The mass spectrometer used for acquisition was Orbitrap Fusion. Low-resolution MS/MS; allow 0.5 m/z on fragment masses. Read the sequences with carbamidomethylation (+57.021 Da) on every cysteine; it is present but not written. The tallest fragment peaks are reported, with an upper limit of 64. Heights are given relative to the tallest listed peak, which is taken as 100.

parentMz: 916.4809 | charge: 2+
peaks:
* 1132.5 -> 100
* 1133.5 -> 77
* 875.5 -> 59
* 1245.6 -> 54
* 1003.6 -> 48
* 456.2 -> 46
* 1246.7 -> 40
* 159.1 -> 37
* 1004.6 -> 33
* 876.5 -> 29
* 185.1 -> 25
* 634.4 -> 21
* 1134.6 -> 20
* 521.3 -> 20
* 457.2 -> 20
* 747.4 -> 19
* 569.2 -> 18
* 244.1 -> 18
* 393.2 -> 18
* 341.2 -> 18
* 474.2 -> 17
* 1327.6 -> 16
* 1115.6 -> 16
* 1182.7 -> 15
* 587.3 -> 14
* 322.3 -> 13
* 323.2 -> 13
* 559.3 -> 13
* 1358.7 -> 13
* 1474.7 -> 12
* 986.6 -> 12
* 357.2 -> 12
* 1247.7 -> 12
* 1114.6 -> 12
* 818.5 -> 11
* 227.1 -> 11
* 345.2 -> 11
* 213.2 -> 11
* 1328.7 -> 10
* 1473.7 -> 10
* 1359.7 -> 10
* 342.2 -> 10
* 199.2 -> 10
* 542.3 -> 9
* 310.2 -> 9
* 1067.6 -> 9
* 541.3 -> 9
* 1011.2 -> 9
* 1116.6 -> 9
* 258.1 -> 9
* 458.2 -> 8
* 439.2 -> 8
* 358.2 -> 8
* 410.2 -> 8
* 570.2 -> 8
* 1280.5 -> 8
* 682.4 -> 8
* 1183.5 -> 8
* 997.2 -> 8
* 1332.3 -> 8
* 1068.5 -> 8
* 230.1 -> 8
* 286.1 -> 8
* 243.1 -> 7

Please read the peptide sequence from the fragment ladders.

With m/z 916.4809 and charge 2+, the precursor has a neutral mass of 1830.947 Da.

y ladder, starting at 19.018 for water plus a proton, read from the C-terminus:
y(n) 185.1: +166.1 = residues left unassigned
y(n) 322.3: +137.2 = H
y(n) 393.2: +70.9 = A
y(n) 521.3: +128.1 = K/Q
y(n) 634.4: +113.1 = L/I
y(n) 747.4: +113.0 = L/I
y(n) 818.5: +71.1 = A
y(n) 875.5: +57.0 = G
y(n) 1003.6: +128.1 = K/Q
y(n) 1132.5: +128.9 = E
y(n) 1245.6: +113.1 = L/I
y(n) 1358.7: +113.1 = L/I
y(n) 1473.7: +115.0 = D
Delta (MH+ - last y): 358.3 = residues left unassigned

b series, read from the N-terminus, starting from a proton (1.007):
b(n) 474.2: +473.2 = residues left unassigned
b(n) 587.3: +113.1 = L/I

Partial sequence: [358.3]DLLE(K/Q)GALL(K/Q)AH[166.1]. Any L could be I.

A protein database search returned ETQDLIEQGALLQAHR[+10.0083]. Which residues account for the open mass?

- ETQ: calculated 358.149, observed 358.3
- R[+10.0083]: calculated 166.109, observed 166.1
Peptide mass: 1830.946 Da (calculated).

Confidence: very strong, 99%
Fragment ions: 185.1: y1, 213.2: b2-H2O, 322.3: y2, 341.2: b3-H2O, 393.2: y3, 456.2: b4-H2O, 474.2: b4, 521.3: y4, 559.3: a5, 569.2: b5-H2O, 587.3: b5, 634.4: y5, 682.4: b6-H2O, 747.4: y6, 818.5: y7, 875.5: y8, 876.5: y8 iso1, 986.6: y9-NH3, 1003.6: y9, 1004.6: y9 iso1, 1114.6: y10-H2O, 1115.6: y10-NH3, 1116.6: y10-NH3 iso1, 1132.5: y10, 1133.5: y10 iso1, 1245.6: y11, 1246.7: y11 iso1, 1358.7: y12, 1359.7: y12 iso1, 1473.7: y13